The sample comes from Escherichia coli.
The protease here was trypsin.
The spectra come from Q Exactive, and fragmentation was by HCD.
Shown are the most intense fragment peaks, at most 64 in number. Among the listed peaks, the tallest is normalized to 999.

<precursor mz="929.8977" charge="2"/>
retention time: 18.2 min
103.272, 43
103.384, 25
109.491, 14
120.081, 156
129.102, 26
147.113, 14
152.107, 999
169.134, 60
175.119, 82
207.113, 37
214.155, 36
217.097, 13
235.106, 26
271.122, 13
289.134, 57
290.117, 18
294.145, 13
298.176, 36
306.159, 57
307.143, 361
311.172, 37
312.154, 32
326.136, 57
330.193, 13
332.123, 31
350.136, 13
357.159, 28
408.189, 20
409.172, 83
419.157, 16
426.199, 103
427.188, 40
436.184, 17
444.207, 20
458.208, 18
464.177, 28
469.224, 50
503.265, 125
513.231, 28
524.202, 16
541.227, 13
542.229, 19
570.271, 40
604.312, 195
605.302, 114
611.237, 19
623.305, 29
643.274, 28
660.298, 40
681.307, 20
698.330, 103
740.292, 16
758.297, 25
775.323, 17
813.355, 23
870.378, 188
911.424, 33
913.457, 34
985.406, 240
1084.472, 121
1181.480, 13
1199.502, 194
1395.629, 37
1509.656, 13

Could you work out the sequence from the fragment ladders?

The neutral mass is 1857.781 Da for the 2+ precursor at m/z 929.8977.

The y series goes from the C-terminus, and its starting value is water plus a proton (19.018):
y1 175.119: +156.101 = R
y2 306.159: +131.040 = M
y3 469.224: +163.065 = Y
y4 570.271: +101.047 = T
y5 698.330: +128.059 = Q
y6 813.355: +115.025 = D
y7 870.378: +57.023 = G
y8 985.406: +115.028 = D
y9 1084.472: +99.066 = V
y10 1199.502: +115.030 = D
y? 1395.629: +196.127 = a gap (could be P + V, in either order)
y? 1509.656: +114.027 = N
From the end of the y ladder to the whole peptide (MH+): 349.13 = a gap (could be W + Y, in either order)

b-ion ladder, read starting at the N-terminus, from a single proton (1.007):
b2 235.106: +234.099 = a gap (could be A + Y, or F + S, or H + P, in either order)
b3 350.136: +115.030 = D
b4 464.177: +114.041 = N
b? 660.298: +196.121 = a gap (could be P + V, in either order)
b? 775.323: +115.025 = D

Reading, N- to C-terminus: [234.099 Da]DN[196.121 Da]DVDGDQTYMR (unresolved stretches are given as masses).

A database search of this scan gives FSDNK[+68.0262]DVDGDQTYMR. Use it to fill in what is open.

The gap of 234.099 is FS, calculated 234.100.
The gap of 196.121 is K[+68.0262], calculated 196.121.
Its calculated mass is 1857.784 Da, and the precursor gives 1857.781.

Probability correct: 0.90
Identified fragments: 985.41 (y8); 1199.50 (y10); 870.38 (y7); 120.08 (F immonium); 1084.47 (y9); 698.33 (y5); 426.20 (int(DNK[+68.0262])); 175.12 (y1); 289.13 (y2-NH3); 306.16 (y2); 469.22 (y3); 570.27 (y4); 660.30 (b5); 1395.63 (y11); 207.11 (a2); 332.12 (b3-H2O); 643.27 (b5-NH3); 464.18 (b4); 513.23 (int(SDNK[+68.0262])); 235.11 (b2); 758.30 (b6-NH3); 813.36 (y6); 681.31 (y5-NH3); 436.18 (a4); 775.32 (b6); 1509.66 (y12); 350.14 (b3); 1181.48 (y10-H2O); 217.10 (b2-H2O); 541.23 (int(DNK[+68.0262]D))